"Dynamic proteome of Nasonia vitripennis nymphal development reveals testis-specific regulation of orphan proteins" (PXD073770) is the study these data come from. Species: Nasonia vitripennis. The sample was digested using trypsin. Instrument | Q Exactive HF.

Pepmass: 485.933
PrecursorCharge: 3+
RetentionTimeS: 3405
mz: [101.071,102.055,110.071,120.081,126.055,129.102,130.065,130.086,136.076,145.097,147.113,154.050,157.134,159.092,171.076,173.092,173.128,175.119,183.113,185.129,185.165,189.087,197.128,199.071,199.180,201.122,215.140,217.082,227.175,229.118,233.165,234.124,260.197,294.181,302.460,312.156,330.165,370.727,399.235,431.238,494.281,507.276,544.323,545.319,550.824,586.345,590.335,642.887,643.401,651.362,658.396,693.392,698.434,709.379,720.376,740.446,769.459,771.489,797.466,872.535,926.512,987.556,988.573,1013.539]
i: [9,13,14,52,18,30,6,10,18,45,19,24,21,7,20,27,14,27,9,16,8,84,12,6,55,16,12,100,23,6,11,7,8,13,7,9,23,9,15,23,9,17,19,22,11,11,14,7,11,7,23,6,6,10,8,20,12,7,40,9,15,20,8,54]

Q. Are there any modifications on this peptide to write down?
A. No modifications to list.

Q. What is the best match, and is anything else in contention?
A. SEIISEGPVLHFK
Conf.: near certain

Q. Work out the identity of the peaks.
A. 217.082 b(2), 189.087 a(2), 199.180 int. II-CO, 1013.539 y(9), 120.081 imm(F), 797.466 y(7), 129.102 y(1)-H2O, 431.238 y(3), 330.165 b(3), 227.175 int. II, 740.446 y(6), 544.323 y(4), 147.113 y(1), 507.276 y(9)++, 201.122 int. IS, 399.235 y(7)++, 926.512 y(8), 110.071 imm(H), 173.128 int. IS-CO, 294.181 y(2), 102.055 imm(E), 197.128 int. PV, 643.401 y(5), 130.086 y(1)-NH3, 312.156 b(3)-H2O, 183.113 int. IS-H2O, 370.727 y(6)++, 199.071 b(2)-H2O

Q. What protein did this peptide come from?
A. Ig-like domain-containing protein (A0A7M7QIL9), residues 846 to 858 (other genes whose proteins hold it: 2).